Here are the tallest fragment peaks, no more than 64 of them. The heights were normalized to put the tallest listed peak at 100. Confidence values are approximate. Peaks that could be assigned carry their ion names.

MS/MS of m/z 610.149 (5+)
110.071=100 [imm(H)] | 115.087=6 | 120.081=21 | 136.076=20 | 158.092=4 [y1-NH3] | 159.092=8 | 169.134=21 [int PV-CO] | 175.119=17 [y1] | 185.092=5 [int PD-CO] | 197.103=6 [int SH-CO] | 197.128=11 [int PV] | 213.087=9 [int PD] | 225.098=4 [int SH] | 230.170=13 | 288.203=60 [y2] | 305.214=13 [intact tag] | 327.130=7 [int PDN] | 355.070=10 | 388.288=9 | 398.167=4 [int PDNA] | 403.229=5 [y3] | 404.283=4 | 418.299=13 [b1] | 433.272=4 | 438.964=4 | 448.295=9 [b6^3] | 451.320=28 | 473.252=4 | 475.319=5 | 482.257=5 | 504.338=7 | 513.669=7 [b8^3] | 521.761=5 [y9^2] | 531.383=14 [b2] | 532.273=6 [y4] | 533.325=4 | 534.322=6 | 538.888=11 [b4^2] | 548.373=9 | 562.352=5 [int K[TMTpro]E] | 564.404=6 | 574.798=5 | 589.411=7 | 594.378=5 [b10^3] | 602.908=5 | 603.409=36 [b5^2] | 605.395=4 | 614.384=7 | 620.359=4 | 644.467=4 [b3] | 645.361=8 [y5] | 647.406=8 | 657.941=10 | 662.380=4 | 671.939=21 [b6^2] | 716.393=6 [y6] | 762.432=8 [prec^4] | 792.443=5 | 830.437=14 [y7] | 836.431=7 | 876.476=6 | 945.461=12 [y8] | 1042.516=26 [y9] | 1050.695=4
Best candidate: [TMTpro]-IIIK[TMTpro]EHPVIESHPDNALEDLR
P(correct): 0.99
Modifications: a TMTpro tag on the N-terminus and a TMTpro tag on K4 | Calculated mass: 3045.7108 Da | Bond coverage: 17 of 20 | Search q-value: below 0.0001 | Protein: NEDD8-activating enzyme E1 regulatory subunit (NAE1, Q13564) | Protein positions: 164-184 | Taxon: Homo sapiens | Neutral mass: 3045.709 Da | Order taken from the database: P7-V8, I9-E10, S11-H12

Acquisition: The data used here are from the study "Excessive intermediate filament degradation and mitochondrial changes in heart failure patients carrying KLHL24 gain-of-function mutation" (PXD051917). organism=Homo sapiens. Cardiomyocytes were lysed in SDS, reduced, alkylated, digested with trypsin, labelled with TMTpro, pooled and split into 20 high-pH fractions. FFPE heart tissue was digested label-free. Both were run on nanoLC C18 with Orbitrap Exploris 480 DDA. The enzyme used for digestion was trypsin. Recorded with HCD fragmentation (instrument: Orbitrap Exploris 480).